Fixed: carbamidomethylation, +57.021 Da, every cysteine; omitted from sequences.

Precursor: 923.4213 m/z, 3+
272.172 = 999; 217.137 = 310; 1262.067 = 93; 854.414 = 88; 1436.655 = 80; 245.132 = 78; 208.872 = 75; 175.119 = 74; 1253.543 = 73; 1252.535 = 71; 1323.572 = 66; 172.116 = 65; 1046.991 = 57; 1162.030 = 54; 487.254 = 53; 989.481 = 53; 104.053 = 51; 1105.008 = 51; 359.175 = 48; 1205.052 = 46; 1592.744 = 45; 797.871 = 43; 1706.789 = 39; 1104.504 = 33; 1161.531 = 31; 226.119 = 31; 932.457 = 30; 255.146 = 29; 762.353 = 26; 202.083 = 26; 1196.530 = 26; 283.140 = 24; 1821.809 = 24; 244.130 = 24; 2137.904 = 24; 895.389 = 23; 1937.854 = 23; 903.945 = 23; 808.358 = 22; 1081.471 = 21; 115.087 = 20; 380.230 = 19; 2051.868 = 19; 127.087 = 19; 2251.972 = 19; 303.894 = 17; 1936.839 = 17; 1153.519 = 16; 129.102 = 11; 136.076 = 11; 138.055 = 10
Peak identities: 175.12 y1+ | 272.17 y2+ | 762.35 y14++ | 797.87 y15++ | 854.41 y16++ | 903.95 y17++ | 932.46 y18++ | 989.48 y19++ | 1046.99 y20++ | 1104.50 y21++ | 1161.53 y22++ | 1205.05 y23++ | 1262.07 y24++ | 245.13 b2+ | 359.18 b3+ | 255.15 y2-NH3+ | 1196.53 y23-NH3++ | 1253.54 y24-NH3++ | 217.14 a2+ | 202.08 int(NS) | 104.05 imm M | 136.08 imm Y | 1105.01 y21++ 13C | 1162.03 y22++ 13C
Sequence: MINSNDDNGVLAGNWSGTYTGGRDPR as its M+1 isotope (confidence 90%)
Modified residues: none; Formula: C114H175N37O42S; Monoisotopic mass: 2766.2416 Da; Share of listed intensity explained: 73%; Species: Homo sapiens

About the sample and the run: The sample derives from Homo sapiens. Dissociation method: HCD.